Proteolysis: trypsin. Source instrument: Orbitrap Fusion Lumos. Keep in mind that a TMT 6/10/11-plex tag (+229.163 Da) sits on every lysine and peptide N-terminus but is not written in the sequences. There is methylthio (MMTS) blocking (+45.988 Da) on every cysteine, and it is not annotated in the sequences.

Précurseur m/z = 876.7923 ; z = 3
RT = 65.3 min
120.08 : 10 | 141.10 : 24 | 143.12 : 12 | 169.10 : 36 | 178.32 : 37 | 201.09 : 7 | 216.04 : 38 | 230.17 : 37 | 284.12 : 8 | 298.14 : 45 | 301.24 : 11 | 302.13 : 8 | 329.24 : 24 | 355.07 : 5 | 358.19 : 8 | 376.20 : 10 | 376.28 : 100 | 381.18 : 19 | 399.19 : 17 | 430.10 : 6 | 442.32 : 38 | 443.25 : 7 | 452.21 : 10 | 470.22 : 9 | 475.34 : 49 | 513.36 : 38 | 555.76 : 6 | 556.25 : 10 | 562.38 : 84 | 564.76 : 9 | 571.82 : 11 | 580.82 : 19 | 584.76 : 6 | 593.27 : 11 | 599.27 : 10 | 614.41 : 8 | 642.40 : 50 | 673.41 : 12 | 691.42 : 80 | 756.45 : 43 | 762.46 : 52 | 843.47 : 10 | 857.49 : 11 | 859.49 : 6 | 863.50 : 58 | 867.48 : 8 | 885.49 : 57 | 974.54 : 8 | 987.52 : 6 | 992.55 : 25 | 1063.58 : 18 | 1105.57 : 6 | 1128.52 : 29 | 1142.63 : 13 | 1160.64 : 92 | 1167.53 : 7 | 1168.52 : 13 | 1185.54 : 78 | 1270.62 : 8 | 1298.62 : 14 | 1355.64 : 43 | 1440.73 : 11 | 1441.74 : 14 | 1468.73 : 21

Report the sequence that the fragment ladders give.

Given a precursor m/z of 876.7923 and a charge of 3+, the neutral mass equals 2627.355 Da.

y ladder (C-terminus first), start = water + proton (19.018):
y1 376.28: +357.26 = K(+229.16)
y2 475.34: +99.06 = V
y3 562.38: +87.04 = S
y4 691.42: +129.04 = E
y5 762.46: +71.04 = A
y6 863.50: +101.04 = T
y7 992.55: +129.05 = E
y8 1063.58: +71.03 = A
y9 1160.64: +97.06 = P
Going from the last y ion to the whole peptide (MH+): 1467.72 = unidentified residues

b series (read from the N-terminus; start 1.007, a proton):
b1 329.24: +328.23 = V with the terminal +229.16
b2 442.32: +113.08 = L/I
b3 513.36: +71.04 = A
b4 642.40: +129.04 = E
b5 756.45: +114.05 = N
b6 885.49: +129.04 = E
b7 1128.52: +243.03 = Y(+79.97)
b8 1185.54: +57.02 = G
b9 1298.62: +113.08 = L/I
b10 1355.64: +57.02 = G
b11 1468.73: +113.09 = L/I

Matched peptide: VLAENEY[Phospho]GIGLPAETAESVK. Calculated mass: 2627.350 Da. Telling L from I takes more than these masses.

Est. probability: 99%
Annotation: [(376.28, "y(1)"), (475.34, "y(2)"), (562.38, "y(3)"), (691.42, "y(4)"), (762.46, "y(5)"), (863.50, "y(6)"), (992.55, "y(7)"), (1063.58, "y(8)"), (1160.64, "y(9)"), (580.82, "y(9)^2"), (329.24, "b(1)"), (442.32, "b(2)"), (513.36, "b(3)"), (642.40, "b(4)"), (756.45, "b(5)"), (885.49, "b(6)"), (1128.52, "b(7)"), (1185.54, "b(8)"), (1298.62, "b(9)"), (1355.64, "b(10)"), (1468.73, "b(11)"), (673.41, "y(4)-H2O"), (974.54, "y(7)-H2O"), (1142.63, "y(9)-H2O"), (571.82, "y(9)-H2O^2"), (867.48, "b(6)-H2O"), (1167.53, "b(8)-H2O"), (1168.52, "b(8)-NH3"), (301.24, "a(1)"), (614.41, "a(4)"), (857.49, "a(6)"), (1270.62, "a(9)"), (1440.73, "a(11)"), (141.10, "internal PA-CO"), (169.10, "internal PA"), (201.09, "internal AE"), (284.12, "internal AET-H2O"), (298.14, "internal PAE"), (302.13, "internal AET"), (399.19, "internal PAET"), (430.10, "internal EY[Phospho]G"), (470.22, "internal PAETA"), (599.27, "internal PAETAE"), (216.04, "imm. Y(ph)"), (230.17, "cleaved tag"), (1441.74, "a(11) 13C")]